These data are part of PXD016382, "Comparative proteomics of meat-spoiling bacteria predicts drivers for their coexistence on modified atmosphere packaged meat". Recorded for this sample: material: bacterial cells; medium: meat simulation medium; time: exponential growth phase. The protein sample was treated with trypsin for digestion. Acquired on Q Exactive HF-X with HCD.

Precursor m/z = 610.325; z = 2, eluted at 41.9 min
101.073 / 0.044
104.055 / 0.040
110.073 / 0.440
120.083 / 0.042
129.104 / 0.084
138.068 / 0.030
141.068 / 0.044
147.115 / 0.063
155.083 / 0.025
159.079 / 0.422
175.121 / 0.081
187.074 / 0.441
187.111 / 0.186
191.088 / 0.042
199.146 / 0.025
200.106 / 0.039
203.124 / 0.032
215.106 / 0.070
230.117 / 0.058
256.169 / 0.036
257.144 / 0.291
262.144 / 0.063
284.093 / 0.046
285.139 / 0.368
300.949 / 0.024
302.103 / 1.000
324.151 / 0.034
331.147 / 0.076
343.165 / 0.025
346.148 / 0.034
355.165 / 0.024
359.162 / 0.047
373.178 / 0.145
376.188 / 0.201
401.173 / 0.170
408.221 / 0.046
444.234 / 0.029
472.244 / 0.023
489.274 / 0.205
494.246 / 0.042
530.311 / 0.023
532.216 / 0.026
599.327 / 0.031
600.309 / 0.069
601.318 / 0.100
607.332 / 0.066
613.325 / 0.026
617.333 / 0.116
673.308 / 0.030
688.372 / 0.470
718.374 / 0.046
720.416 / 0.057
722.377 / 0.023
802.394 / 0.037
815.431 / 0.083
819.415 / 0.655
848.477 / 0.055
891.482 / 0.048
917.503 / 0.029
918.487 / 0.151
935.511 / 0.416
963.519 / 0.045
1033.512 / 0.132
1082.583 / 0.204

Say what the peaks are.
175.121: y1 +R; 494.246: y4 +TSM; 607.332: y5 +I; 720.416: y6 +I; 848.477: y7 +Q; 935.511: y8 +S; 1082.583: y9 +F; 285.139: b2 +HF; 917.503: y8-H2O; 918.487: y8-NH3; 257.144: a2; 601.318: p-H2O++; 101.073: imm(Q); 104.055: imm(M); 110.073: imm(H); 120.083: imm(F)

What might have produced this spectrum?
HFSQIITSMR
Match confidence: 99%
Likely also present: DADVMAQLNDK (2+), giving 147.115: y1; 187.074: b2; 262.144: y2; 302.103: b3; 376.188: y3; 401.173: b4; 489.274: y4; 532.216: b5; 617.333: y5; 688.372: y6; 819.415: y7; 1033.512: y9